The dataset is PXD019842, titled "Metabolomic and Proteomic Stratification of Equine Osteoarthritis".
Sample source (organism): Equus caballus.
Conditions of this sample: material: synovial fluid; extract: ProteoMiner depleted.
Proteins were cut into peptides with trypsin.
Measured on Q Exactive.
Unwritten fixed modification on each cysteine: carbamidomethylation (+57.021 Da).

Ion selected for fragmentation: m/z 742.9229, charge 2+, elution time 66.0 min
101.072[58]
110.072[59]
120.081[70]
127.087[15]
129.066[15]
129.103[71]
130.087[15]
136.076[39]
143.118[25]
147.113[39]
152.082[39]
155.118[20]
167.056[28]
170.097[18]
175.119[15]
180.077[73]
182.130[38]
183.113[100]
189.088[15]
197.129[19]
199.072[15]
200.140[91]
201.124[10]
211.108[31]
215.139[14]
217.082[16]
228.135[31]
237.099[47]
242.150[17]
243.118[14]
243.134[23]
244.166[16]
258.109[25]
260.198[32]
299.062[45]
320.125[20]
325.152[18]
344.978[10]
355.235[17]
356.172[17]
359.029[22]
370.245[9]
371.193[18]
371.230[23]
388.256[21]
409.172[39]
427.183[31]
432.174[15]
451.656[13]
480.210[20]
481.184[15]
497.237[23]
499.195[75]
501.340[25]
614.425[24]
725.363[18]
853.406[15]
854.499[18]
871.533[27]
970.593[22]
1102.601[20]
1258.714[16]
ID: QVDTAVQELLQLK [99%]
Modified residues: none; Calculated mass: 1483.8246 Da; Matched intensity: 37%; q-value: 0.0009; Cleavage: one end was not made by the enzyme; Residues whose order the peaks leave open: Q1-V2, D3-A5, Q7-E8
Identified fragments: 101.072 -> a1, 129.103 -> y1-H2O, 130.087 -> y1-NH3, 147.113 -> y1, 200.140 -> a2, 211.108 -> b2-NH3, 228.135 -> b2, 260.198 -> y2, 325.152 -> b3-H2O, 355.235 -> internal-LLQ, 370.245 -> y3-H2O, 371.193 -> internal-QEL, 371.230 -> y3-NH3, 388.256 -> y3, 427.183 -> b4-NH3, 497.237 -> b5-H2O, 501.340 -> y4, 614.425 -> y5, 853.406 -> b8-H2O, 854.499 -> y7-NH3, 871.533 -> y7, 970.593 -> y8